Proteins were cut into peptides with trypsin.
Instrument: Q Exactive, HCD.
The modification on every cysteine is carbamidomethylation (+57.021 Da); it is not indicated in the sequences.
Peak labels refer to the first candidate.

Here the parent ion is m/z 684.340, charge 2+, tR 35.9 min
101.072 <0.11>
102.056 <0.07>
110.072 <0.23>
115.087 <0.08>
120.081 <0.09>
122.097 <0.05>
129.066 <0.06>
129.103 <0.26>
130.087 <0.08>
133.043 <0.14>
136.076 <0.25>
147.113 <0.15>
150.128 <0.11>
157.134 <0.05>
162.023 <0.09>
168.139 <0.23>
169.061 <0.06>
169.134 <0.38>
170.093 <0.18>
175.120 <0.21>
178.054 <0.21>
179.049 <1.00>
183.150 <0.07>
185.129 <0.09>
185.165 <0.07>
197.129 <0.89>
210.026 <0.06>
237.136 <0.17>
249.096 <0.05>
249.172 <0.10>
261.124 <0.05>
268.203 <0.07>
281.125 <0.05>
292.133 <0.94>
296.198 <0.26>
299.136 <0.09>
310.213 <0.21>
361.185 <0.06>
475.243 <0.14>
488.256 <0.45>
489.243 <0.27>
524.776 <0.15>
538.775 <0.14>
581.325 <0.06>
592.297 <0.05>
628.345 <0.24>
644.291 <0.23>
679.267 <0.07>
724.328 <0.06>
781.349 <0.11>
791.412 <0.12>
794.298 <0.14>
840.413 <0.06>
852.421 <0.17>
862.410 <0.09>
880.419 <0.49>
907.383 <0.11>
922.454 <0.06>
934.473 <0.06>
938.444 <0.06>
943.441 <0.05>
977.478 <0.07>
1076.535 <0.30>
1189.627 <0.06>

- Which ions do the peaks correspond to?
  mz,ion
179.049,y1+
292.133,y2+
488.256,y4+
237.136,b2+
724.328,b6+
781.349,b7+
880.419,b8+
977.478,b9+
489.243,b9++
1076.535,b10+
538.775,b10++
1189.627,b11+
862.410,b8-H2O+
852.421,a8+
296.198,int. VPV
310.213,int. PVI
102.056,Imm-E
110.072,Imm-H
133.043,Imm-C(cam)

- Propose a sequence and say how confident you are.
  VHKEDDGVPVIC
Est. probability: 0.99

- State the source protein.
  Cell adhesion molecule 1 (CADM1, Q9BY67), residues 209 to 220.

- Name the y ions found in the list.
  y1, y2 and y4.

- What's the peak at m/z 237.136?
  m/z 237.136: b2+, the first 2 residues (VH), charge 1+.

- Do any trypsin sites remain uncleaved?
  Missed after K3; count 1.